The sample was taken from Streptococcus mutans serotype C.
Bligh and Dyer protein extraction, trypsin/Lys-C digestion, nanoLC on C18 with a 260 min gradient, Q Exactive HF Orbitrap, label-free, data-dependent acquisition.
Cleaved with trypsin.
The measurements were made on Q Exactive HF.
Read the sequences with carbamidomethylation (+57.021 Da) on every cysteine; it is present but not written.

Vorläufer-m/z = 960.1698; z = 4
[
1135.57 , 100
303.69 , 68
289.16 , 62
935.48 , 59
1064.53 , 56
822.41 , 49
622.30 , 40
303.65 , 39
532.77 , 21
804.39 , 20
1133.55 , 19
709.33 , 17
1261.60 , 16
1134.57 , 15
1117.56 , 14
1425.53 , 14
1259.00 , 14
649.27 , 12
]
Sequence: AANDHLSILEAWSYDDTPYLHDDGDNM(+15.99)INMDNR [85%]; else something unlisted [15%]
PTMs: oxidation on M27; Elemental formula: C162H237N45O60S2; Theoretical neutral mass: 3836.6319 Da; Bond coverage: 10 of 32; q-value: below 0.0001
Identified fragments:
1135.57  b11
289.16  y2
935.48  b9
1064.53  b10
822.41  b8
622.30  b6
532.77  b10^2
804.39  b8-H2O
709.33  b7
1117.56  b11-H2O
1425.53  y12
1259.00  y21^2
649.27  y5